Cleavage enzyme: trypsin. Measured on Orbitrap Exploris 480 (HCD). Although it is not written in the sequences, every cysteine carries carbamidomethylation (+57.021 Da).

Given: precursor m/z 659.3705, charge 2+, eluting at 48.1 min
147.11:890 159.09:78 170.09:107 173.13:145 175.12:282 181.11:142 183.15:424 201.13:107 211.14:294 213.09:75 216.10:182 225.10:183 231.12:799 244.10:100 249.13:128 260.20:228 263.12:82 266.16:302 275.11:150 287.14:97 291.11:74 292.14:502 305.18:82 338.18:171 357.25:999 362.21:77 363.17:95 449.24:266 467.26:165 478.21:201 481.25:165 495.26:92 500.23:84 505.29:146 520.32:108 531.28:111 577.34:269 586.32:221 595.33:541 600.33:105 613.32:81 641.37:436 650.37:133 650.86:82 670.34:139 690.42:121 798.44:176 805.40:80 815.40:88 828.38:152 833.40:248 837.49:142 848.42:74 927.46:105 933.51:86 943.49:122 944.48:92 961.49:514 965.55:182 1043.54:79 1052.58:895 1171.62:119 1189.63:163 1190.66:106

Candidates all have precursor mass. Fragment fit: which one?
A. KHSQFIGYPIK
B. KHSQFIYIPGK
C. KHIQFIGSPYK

Candidate A: KHSQFIGYPIK.

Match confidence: 0.99
Explained peaks:
147.11,y(1)
260.20,y(2)
357.25,y(3)
520.32,y(4)
577.34,y(5)
690.42,y(6)
837.49,y(7)
965.55,y(8)
1052.58,y(9)
1189.63,y(10)
595.33,y(10) 2+
266.16,b(2)
481.25,b(4)
798.44,b(7)
961.49,b(8)
1171.62,b(10)
586.32,b(10) 2+
249.13,b(2)-NH3
362.21,b(6)-H2O 2+
943.49,b(8)-H2O
944.48,b(8)-NH3
650.37,p-H2O 2+
650.86,p-NH3 2+
183.15,int(PI-CO)
211.14,int(PI)
216.10,int(SQ)
225.10,int(HS)
500.23,int(HSQF)